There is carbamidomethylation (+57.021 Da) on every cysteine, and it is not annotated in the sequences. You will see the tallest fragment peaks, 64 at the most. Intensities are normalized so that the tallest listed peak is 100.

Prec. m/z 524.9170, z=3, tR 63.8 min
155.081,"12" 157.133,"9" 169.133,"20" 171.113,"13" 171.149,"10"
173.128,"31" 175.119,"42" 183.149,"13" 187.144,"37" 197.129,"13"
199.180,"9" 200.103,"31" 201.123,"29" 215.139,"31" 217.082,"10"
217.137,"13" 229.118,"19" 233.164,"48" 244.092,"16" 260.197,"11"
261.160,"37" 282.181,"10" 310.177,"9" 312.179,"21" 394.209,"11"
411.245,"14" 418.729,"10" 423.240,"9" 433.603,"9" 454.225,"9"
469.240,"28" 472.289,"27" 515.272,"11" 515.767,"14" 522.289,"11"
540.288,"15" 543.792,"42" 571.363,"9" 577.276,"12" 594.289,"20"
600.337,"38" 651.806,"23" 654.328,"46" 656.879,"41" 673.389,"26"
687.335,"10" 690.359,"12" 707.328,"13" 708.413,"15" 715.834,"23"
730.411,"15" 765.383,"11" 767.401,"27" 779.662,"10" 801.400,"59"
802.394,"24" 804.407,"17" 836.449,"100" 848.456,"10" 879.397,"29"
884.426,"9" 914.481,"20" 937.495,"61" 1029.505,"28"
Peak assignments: 175.119 y1 +R, 312.179 y2 +H, 411.245 y3 +V, 540.288 y4 +E, 654.328 y5 +N, 801.400 y6 +F, 914.481 y7 +L, 1029.505 y8 +D, 594.289 y10 2+ +GT, 651.806 y11 2+ +D, 715.834 y13 2+ +GA, 200.103 b3 +AAG, 707.328 y13-NH3 2+, 244.092 internal GAD
Rank 1: AAGADGTDLFNEVHR
Probability correct: 0.99
Chemical formula: C66H101N21O24
Calculated monoisotopic mass: 1571.7328 Da
Error: -2.3 ppm
Cleavages seen: 12 of 14
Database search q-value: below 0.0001
Protein match: Cytochrome b5 reductase 4 (LOC100760537, G3GTC5)
Organism: Cricetulus griseus
Measured neutral mass: 1571.729 Da

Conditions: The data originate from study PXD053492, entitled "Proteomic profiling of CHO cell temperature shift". The biological source of the sample is Cricetulus griseus. The sample: strain: CHO-K1 (monoclonal antibody producing); material: cells; medium: SFM-II; treatment: 37 °C (no shift). Digested with trypsin. Which instrument and fragmentation? Orbitrap Eclipse and HCD.